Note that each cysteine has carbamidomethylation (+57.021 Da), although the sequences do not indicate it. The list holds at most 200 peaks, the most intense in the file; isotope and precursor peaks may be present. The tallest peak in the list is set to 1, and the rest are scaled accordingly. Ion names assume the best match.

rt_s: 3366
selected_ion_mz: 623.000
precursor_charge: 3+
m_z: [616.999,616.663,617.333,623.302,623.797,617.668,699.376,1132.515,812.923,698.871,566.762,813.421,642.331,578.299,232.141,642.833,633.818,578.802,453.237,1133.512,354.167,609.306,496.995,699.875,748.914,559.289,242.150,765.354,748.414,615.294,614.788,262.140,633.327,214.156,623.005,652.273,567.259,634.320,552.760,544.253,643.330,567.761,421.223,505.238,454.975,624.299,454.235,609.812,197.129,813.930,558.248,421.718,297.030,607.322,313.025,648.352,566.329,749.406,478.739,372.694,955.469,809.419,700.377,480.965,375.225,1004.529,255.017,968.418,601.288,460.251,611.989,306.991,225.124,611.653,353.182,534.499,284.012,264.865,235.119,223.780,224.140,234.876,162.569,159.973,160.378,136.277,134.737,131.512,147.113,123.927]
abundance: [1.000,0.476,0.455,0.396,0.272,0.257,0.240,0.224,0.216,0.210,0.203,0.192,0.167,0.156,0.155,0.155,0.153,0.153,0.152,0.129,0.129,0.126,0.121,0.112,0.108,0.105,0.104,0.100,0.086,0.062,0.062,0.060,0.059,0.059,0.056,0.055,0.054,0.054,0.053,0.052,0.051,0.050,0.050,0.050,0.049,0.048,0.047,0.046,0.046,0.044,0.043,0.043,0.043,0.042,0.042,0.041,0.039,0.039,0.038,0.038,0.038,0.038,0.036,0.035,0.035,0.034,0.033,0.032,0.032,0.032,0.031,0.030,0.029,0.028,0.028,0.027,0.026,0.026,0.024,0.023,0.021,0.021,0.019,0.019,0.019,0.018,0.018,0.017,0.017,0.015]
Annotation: 232.141 = y2 +GR, 460.251 = y4 +LD, 607.322 = y5 +F, 372.694 = y6++ +H, 421.223 = y7++ +P, 955.469 = y8 +N, 578.299 = y10++ +SI, 642.331 = y11++ +Q, 698.871 = y12++ +L, 748.414 = y13++ +V, 812.923 = y14++ +E, 242.150 = b2 +QL, 633.327 = y11-H2O++, 633.818 = y11-NH3++, 224.140 = b2-H2O, 225.124 = b2-NH3, 353.182 = b3-H2O, 354.167 = b3-NH3, 453.237 = b4-NH3, 809.419 = b14-NH3++, 214.156 = a2, 616.663 = prec-H2O+++, 616.999 = prec-NH3+++, 235.119 = internal PH, 578.802 = y10++ M+1, 617.333 = prec-NH3+++ M+1, 617.668 = prec-NH3+++ M+2, 634.320 = y11-NH3++ M+1, 642.833 = y11++ M+1, 643.330 = y11++ M+2, 699.376 = y12++ M+1, 699.875 = y12++ M+2, 700.377 = y12++ M+3, 748.914 = y13++ M+1, 813.421 = y14++ M+1, 813.930 = y14++ M+2
Peptide: QLEVLQSINPHFLDGR isolated at M+1
Probability correct: 0.90
Formula: C83H132N24O25 | Matched intensity: 61% | Protein: G2/mitotic-specific cyclin-B2 (CCNB2, O95067) | Observed mass: 1865.978 Da (M+1 peak) | Residues the ladder does not order: Q1-L2, S7-I8, L13-D14, G15-R16

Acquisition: In terms of species, the sample is from Homo sapiens. Protease: trypsin. Which fragmentation method? HCD.